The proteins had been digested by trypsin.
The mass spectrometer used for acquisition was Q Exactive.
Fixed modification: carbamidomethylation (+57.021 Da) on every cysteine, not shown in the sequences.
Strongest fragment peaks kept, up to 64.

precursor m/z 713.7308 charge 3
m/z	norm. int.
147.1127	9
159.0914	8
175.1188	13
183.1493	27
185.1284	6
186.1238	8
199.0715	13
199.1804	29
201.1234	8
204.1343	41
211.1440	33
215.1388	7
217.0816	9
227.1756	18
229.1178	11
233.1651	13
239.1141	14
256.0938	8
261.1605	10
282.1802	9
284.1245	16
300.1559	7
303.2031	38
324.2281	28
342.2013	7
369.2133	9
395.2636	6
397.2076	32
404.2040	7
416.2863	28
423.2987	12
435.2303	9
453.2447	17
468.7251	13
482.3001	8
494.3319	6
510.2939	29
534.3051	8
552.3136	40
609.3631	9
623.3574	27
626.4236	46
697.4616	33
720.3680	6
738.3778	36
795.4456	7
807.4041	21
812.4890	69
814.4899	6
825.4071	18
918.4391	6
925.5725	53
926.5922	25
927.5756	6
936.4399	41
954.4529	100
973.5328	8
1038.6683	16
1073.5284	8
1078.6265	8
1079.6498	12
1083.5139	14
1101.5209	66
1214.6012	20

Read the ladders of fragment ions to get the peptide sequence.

Precursor neutral mass is 2138.171 Da (m/z 713.7308, charge state 3+).

Beginning at water plus a proton (19.018), read the y ions from the C-terminus:
y1 147.1127: +128.0949 = K
y2 204.1343: +57.0216 = G
y3 303.2031: +99.0688 = V
y4 416.2863: +113.0832 = L/I
y6 626.4236: +210.1373 = a gap, perhaps L/I + P
y7 697.4616: +71.0380 = A
y8 812.4890: +115.0274 = D
y9 925.5725: +113.0835 = L/I
Step from the final y ion to the whole peptide (MH+): 1213.61 = a gap, left open

b ladder (N-terminus first), start = proton (1.007):
b2 239.1141: +238.1068 = a gap, perhaps H + T
b4 453.2447: +214.1306 = a gap, perhaps L/I + T
b5 552.3136: +99.0689 = V
b6 623.3574: +71.0438 = A
b7 738.3778: +115.0204 = D
b8 825.4071: +87.0293 = S
b9 954.4529: +129.0458 = E
b10 1101.5209: +147.0680 = F
b11 1214.6012: +113.0803 = L/I

Sequence with mass gaps: [gap 238.1068][gap 214.1306]VADSEFLLDA[gap 210.1373]LVGK. L stands for leucine or isoleucine, which have the same mass.

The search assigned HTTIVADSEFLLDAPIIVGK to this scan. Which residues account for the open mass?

238.1068 = HT (calculated 238.107)
214.1306 = TI (calculated 214.132)
210.1373 = PI (calculated 210.137)
Peptide mass: 2138.162 Da (calculated).

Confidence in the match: 0.99
What each peak is:
ion	m/z
y1	147.1127
int. PI-CO	183.1493
y2-H2O	186.1238
int. SE-H2O	199.0715
int. LL-CO	199.1804
int. LD-CO	201.1234
y2	204.1343
int. PI	211.1440
int. TI	215.1388
int. SE	217.0816
int. LL	227.1756
int. LD	229.1178
int. FL-CO	233.1651
b2	239.1141
int. FL	261.1605
int. API	282.1802
int. DAP	284.1245
int. LDA	300.1559
y3	303.2031
int. PII	324.2281
int. LLD	342.2013
int. APII	395.2636
int. LDAP	397.2076
b8-H2O 2+	404.2040
y4	416.2863
int. PIIV	423.2987
b4-H2O	435.2303
b4	453.2447
b9-H2O 2+	468.7251
b5-H2O	534.3051
b5	552.3136
b6	623.3574
y6	626.4236
y7	697.4616
b7-H2O	720.3680
b7	738.3778
b8-H2O	807.4041
y8	812.4890
b8	825.4071
y9	925.5725
b9-H2O	936.4399
b9	954.4529
a10	1073.5284
b10-H2O	1083.5139
b10	1101.5209
b11	1214.6012